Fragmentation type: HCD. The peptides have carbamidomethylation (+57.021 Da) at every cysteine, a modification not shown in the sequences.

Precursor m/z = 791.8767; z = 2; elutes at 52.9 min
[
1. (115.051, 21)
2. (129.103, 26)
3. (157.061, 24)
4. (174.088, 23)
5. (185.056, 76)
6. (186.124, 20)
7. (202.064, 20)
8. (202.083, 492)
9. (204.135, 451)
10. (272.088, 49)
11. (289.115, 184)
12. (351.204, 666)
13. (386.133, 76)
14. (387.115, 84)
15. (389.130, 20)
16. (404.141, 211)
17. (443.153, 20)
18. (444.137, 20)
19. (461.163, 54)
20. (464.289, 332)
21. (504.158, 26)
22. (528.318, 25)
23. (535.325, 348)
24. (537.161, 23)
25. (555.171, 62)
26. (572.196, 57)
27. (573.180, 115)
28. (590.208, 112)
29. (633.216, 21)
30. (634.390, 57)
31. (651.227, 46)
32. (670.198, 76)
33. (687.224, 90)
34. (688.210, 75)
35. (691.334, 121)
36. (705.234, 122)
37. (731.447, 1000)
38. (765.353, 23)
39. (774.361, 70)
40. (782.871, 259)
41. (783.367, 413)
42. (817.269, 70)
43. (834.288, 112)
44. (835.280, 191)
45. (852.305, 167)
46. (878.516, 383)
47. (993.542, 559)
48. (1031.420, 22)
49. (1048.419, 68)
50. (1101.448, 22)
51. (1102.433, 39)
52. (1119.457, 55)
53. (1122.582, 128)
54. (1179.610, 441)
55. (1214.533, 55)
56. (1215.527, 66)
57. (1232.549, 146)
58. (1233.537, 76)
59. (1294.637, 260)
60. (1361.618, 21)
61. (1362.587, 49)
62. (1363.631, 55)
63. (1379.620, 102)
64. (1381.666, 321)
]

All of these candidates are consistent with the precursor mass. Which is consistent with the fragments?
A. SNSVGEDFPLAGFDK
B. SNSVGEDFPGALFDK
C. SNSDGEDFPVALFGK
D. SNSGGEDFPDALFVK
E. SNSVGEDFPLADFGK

The answer is C.

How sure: almost certain
Peak annotations: 129.103 y1-H2O; 174.088 a2; 185.056 b2-NH3; 186.124 y2-H2O; 202.083 b2; 204.135 y2; 272.088 b3-NH3; 289.115 b3; 351.204 y3; 386.133 b4-H2O; 387.115 b4-NH3; 389.130 int. SDGE; 404.141 b4; 443.153 b5-H2O; 444.137 b5-NH3; 461.163 b5; 464.289 y4; 528.318 int. PVALF; 535.325 y5; 572.196 b6-H2O; 573.180 b6-NH3; 590.208 b6; 634.390 y6; 687.224 b7-H2O; 688.210 b7-NH3; 691.334 y13++; 705.234 b7; 731.447 y7; 782.871 parent-H2O++; 783.367 parent-NH3++; 834.288 b8-H2O; 835.280 b8-NH3; 852.305 b8; 878.516 y8; 993.542 y9; 1048.419 b10; 1101.448 b11-H2O; 1102.433 b11-NH3; 1119.457 b11; 1122.582 y10; 1179.610 y11; 1214.533 b12-H2O; 1215.527 b12-NH3; 1232.549 b12; 1294.637 y12; 1362.587 b13-NH3; 1379.620 b13; 1381.666 y13